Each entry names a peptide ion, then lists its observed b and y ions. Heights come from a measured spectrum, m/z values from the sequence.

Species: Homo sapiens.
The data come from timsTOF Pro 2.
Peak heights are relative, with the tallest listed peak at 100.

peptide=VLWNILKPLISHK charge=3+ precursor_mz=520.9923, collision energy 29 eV
  pic 347.716 / 79 "y6++"
  pic 468.305 / 64 "y8++"
  pic 484.288 / 49 "y4+"
  pic 513.282 / 40 "b4+"
  pic 524.847 / 66 "y9++"
  pic 626.366 / 98 "b5+"
  pic 674.909 / 91 "y11++"
  pic 694.425 / 88 "y6+"
  pic 731.451 / 100 "y12++"
  pic 739.450 / 26 "b6+"
  pic 822.520 / 25 "y7+"
  pic 935.604 / 34 "y8+"
  pic 1048.688 / 35 "y9+"

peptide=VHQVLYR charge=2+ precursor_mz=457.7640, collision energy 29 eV
  pic 365.193 / 40 "b3+"
  pic 451.266 / 10 "y3+"
  pic 464.262 / 30 "b4+"
  pic 550.335 / 100 "y4+"
  pic 577.346 / 18 "b5+"
  pic 678.393 / 99 "y5+"
  pic 815.452 / 17 "y6+"

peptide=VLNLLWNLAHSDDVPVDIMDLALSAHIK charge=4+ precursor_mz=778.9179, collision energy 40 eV
  pic 327.203 / 100 "b3+"
  pic 397.256 / 64 "y3+"
  pic 549.802 / 62 "y10++"
  pic 555.325 / 41 "y5+"
  pic 606.344 / 82 "y11++"
  pic 668.409 / 77 "y6+"
  pic 739.446 / 77 "y7+"
  pic 739.450 / 50 "b6+"
  pic 746.383 / 54 "b13++"
  pic 761.919 / 57 "y14++"
  pic 852.530 / 52 "y8+"
  pic 853.493 / 35 "b7+"
  pic 951.491 / 51 "b17++"
  pic 967.557 / 56 "y9+"
  pic 969.996 / 25 "y18++"
  pic 1038.525 / 48 "y19++"
  pic 1098.598 / 29 "y10+"
  pic 1211.682 / 37 "y11+"
  pic 1280.647 / 66 "y23++"
  pic 1326.709 / 35 "y12+"
  pic 1491.759 / 13 "b13+"
  pic 1522.830 / 47 "y14+"

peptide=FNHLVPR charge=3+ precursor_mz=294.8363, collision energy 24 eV
  pic 272.172 / 71 "y2+"
  pic 311.195 / 76 "y5++"
  pic 371.240 / 40 "y3+"
  pic 399.178 / 41 "b3+"
  pic 484.324 / 100 "y4+"
  pic 512.262 / 54 "b4+"
  pic 621.383 / 79 "y5+"

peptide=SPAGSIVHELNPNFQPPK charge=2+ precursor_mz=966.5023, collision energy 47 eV
  pic 244.166 / 58 "y2+"
  pic 341.218 / 38 "y3+"
  pic 400.183 / 98 "b5+"
  pic 469.277 / 31 "y4+"
  pic 513.267 / 17 "b6+"
  pic 612.335 / 40 "b7+"
  pic 616.345 / 57 "y5+"
  pic 749.394 / 100 "b8+"
  pic 827.441 / 75 "y7+"
  pic 878.437 / 52 "b9+"
  pic 941.484 / 33 "y8+"
  pic 991.521 / 53 "b10+"
  pic 1054.568 / 15 "y9+"
  pic 1105.564 / 40 "b11+"
  pic 1183.611 / 34 "y10+"
  pic 1316.659 / 23 "b13+"
  pic 1320.670 / 39 "y11+"
  pic 1591.786 / 22 "b15+"

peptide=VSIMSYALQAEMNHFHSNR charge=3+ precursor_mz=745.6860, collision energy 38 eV
  pic 376.194 / 57 "y3+"
  pic 431.232 / 37 "b4+"
  pic 513.253 / 36 "y4+"
  pic 586.257 / 52 "y9++"
  pic 621.775 / 44 "y10++"
  pic 660.321 / 84 "y5+"
  pic 681.328 / 29 "b6+"
  pic 685.805 / 31 "y11++"
  pic 742.347 / 39 "y12++"
  pic 752.365 / 27 "b7+"
  pic 777.865 / 42 "y13++"
  pic 797.380 / 28 "y6+"
  pic 859.397 / 96 "y14++"
  pic 861.903 / 8 "b15++"
  pic 865.449 / 29 "b8+"
  pic 902.913 / 100 "y15++"
  pic 911.423 / 19 "y7+"
  pic 968.433 / 66 "y16++"
  pic 1024.975 / 41 "y17++"
  pic 1042.464 / 16 "y8+"
  pic 1068.491 / 47 "y18++"
  pic 1171.506 / 59 "y9+"
  pic 1242.543 / 27 "y10+"
  pic 1483.686 / 23 "y12+"
  pic 1554.723 / 19 "y13+"

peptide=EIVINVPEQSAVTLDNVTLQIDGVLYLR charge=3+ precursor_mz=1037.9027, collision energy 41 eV
  pic 342.202 / 77 "b3+"
  pic 451.266 / 79 "y3+"
  pic 564.350 / 41 "y4+"
  pic 569.329 / 71 "b5+"
  pic 668.398 / 72 "b6+"
  pic 866.486 / 100 "y15++"
  pic 1076.610 / 44 "y9+"
  pic 1279.689 / 75 "b12+"

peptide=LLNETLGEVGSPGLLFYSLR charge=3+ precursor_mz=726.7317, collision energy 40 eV
  pic 288.203 / 15 "y2+"
  pic 341.218 / 18 "b3+"
  pic 375.235 / 5 "y3+"
  pic 456.271 / 19 "y7++"
  pic 470.261 / 24 "b4+"
  pic 533.308 / 40 "y9++"
  pic 538.298 / 13 "y4+"
  pic 571.309 / 21 "b5+"
  pic 576.824 / 26 "y10++"
  pic 684.393 / 22 "b6+"
  pic 685.367 / 78 "y5+"
  pic 719.390 / 14 "y13++"
  pic 741.414 / 26 "b7+"
  pic 798.451 / 100 "y6+"
  pic 870.457 / 16 "b8+"
  pic 911.535 / 16 "y7+"
  pic 968.556 / 67 "y8+"
  pic 969.525 / 9 "b9+"
  pic 1026.547 / 25 "b10+"
  pic 1065.609 / 41 "y9+"
  pic 1113.579 / 6 "b11+"
  pic 1152.641 / 24 "y10+"
  pic 1209.663 / 15 "y11+"
  pic 1210.631 / 12 "b12+"
  pic 1640.889 / 2 "b16+"

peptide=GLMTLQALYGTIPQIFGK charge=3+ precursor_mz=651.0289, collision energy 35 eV
  pic 345.203 / 42 "y6++"
  pic 351.203 / 24 "y3+"
  pic 403.201 / 44 "b4+"
  pic 464.287 / 30 "y4+"
  pic 516.285 / 9 "b5+"
  pic 592.345 / 19 "y5+"
  pic 644.344 / 20 "b6+"
  pic 654.372 / 24 "y12++"
  pic 689.398 / 100 "y6+"
  pic 715.381 / 14 "b7+"
  pic 718.401 / 28 "y13++"
  pic 802.482 / 17 "y7+"
  pic 825.467 / 20 "y15++"
  pic 828.465 / 20 "b8+"
  pic 903.530 / 11 "y8+"
  pic 960.551 / 15 "y9+"
  pic 991.528 / 16 "b9+"
  pic 1123.615 / 25 "y10+"
  pic 1149.597 / 18 "b11+"
  pic 1236.699 / 22 "y11+"
  pic 1548.878 / 3 "y14+"
  pic 1600.877 / 2 "b15+"

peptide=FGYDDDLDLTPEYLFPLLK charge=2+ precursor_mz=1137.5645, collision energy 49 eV
  pic 470.334 / 46 "y4+"
  pic 483.187 / 100 "b4+"
  pic 598.214 / 82 "b5+"
  pic 617.402 / 89 "y5+"
  pic 713.241 / 47 "b6+"
  pic 730.486 / 48 "y6+"
  pic 826.325 / 84 "b7+"
  pic 941.352 / 64 "b8+"
  pic 1054.436 / 77 "b9+"
  pic 1119.645 / 59 "y9+"
  pic 1155.484 / 44 "b10+"
  pic 1220.693 / 81 "y10+"
  pic 1333.777 / 58 "y11+"
  pic 1448.804 / 35 "y12+"
  pic 1561.888 / 19 "y13+"
  pic 1676.915 / 77 "y14+"

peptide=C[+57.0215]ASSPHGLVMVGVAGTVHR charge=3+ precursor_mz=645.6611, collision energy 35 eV
  pic 569.315 / 63 "y5+"
  pic 640.353 / 64 "y6+"
  pic 796.442 / 100 "y8+"
  pic 810.356 / 61 "b8+"
  pic 895.511 / 56 "y9+"

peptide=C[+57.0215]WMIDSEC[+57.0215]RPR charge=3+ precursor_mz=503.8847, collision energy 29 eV
  pic 347.117 / 23 "b2+"
  pic 402.693 / 29 "y6++"
  pic 460.206 / 58 "y7++"
  pic 516.748 / 33 "y8++"
  pic 582.268 / 100 "y9++"
  pic 588.303 / 13 "y4+"
  pic 675.308 / 26 "y10++"
  pic 706.269 / 22 "b5+"
  pic 717.346 / 26 "y5+"
  pic 804.378 / 20 "y6+"
  pic 919.405 / 14 "y7+"